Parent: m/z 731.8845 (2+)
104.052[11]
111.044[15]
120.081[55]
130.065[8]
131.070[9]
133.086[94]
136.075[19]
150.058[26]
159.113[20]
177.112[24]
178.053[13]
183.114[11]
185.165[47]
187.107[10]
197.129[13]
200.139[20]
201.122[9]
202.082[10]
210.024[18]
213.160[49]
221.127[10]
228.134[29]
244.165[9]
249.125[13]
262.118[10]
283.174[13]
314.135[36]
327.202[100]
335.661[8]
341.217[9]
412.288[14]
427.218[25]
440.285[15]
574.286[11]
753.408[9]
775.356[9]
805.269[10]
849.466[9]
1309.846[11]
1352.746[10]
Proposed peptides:
1) VLNLPTDLFNSVM | 99%
Modifications: none
Elemental formula: C66H107N15O20S
Mass error: +0.5 ppm
Explained intensity: 51%
Backbone bonds with an ion: 6 of 12
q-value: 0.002
Cleavage: one end was not made by the enzyme
Ion assignments: 327.20 -> b3, 120.08 -> Imm-F, 213.16 -> b2, 185.17 -> a2, 314.14 -> internal-PTD, 150.06 -> y1, 427.22 -> internal-LPTD, 440.29 -> b4, 412.29 -> a4, 249.13 -> y2, 104.05 -> Imm-M, 574.29 -> internal-PTDLF, 849.47 -> b8-NH3, 341.22 -> internal-LNL, 753.41 -> b7

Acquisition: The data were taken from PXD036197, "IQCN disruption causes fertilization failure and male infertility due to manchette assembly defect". The sample analysed here came from Mus musculus. Sample conditions: strain: C57BL/6J; material: testis; time: 8 weeks of age; extract: calmodulin immunoprecipitation eluate. Proteolysis was carried out with trypsin. Acquired on Q Exactive HF. Processing: isotope clusters collapsed and converted to charge 1; other peaks left as measured.